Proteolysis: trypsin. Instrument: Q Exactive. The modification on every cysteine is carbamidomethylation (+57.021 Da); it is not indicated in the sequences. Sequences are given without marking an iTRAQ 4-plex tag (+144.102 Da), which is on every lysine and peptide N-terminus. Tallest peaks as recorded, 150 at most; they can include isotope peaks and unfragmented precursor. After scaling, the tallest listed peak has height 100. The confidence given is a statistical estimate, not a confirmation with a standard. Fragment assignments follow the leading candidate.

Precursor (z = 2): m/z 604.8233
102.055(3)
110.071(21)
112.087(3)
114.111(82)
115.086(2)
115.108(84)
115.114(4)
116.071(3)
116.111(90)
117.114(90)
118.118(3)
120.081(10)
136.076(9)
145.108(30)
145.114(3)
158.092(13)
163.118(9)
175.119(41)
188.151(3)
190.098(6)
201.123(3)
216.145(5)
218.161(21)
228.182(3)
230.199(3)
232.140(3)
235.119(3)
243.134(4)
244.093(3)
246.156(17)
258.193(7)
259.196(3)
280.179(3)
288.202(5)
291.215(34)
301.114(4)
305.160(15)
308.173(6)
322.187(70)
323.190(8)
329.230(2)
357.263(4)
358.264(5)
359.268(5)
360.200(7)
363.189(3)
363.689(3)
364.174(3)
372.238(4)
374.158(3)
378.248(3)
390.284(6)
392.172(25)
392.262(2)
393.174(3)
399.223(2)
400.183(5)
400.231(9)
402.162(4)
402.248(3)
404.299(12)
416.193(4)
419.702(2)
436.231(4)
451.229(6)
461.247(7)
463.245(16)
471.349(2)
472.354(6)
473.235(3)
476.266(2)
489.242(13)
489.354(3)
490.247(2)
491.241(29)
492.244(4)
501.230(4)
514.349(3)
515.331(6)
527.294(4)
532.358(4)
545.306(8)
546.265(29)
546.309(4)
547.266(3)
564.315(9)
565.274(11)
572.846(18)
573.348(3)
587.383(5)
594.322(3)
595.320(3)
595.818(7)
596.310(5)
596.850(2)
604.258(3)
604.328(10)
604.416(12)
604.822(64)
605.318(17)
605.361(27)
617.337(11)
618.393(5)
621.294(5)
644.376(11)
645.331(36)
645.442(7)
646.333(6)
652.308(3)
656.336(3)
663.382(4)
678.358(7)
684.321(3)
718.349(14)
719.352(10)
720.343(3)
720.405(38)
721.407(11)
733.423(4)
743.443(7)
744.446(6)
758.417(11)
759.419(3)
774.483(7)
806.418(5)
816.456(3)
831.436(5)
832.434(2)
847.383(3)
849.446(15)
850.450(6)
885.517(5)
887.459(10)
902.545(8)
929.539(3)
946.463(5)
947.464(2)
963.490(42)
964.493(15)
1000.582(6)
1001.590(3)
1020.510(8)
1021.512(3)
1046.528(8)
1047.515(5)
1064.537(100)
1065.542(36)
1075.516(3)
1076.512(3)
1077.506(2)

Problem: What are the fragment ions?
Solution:
- 102.055: imm(E)
- 112.087: imm(R-NH3)
- 114.111: reporter ion
- 115.108: reporter ion
- 115.114: reporter ion
- 116.111: reporter ion
- 117.114: reporter ion
- 118.118: reporter ion iso1
- 120.081: imm(F)
- 145.108: cleaved tag
- 158.092: y1-NH3
- 175.119: y1
- 218.161: a1
- 243.134: int IE
- 244.093: int NE
- 246.156: b1
- 301.114: int NEG
- 305.160: y2-NH3
- 322.187: y2
- 323.190: y2 iso1
- 360.200: b2
- 399.223: int EGVI
- 400.183: int NEGV
- 451.229: y3
- 461.247: a3
- 489.242: b3
- 490.247: b3 iso1
- 546.265: b4
- 547.266: b4 iso1
- 564.315: y4
- 595.818: p-H2O²⁺
- 596.310: p-NH3²⁺
- 604.822: p²⁺
- 605.318: p²⁺ iso1
- 617.337: a5
- 645.331: b5
- 646.333: b5 iso1
- 663.382: y5
- 720.405: y6
- 721.407: y6 iso1
- 758.417: b6
- 759.419: b6 iso1
- 831.436: y7-H2O
- 832.434: y7-H2O iso1
- 849.446: y7
- 850.450: y7 iso1
- 887.459: b7
- 946.463: y8-NH3
- 947.464: y8-NH3 iso1
- 963.490: y8
- 964.493: y8 iso1

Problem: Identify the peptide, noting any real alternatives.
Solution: TNEGVIEFR
Reliability: 99%
Alternative assignments: -

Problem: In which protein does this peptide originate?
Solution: Serine/arginine-rich splicing factor 6 (Srsf6, Q3TWW8), residues 146 to 154.

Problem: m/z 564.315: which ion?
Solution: m/z 564.315 is identified as y4, representing the last 4 residues (IEFR), charge 1+.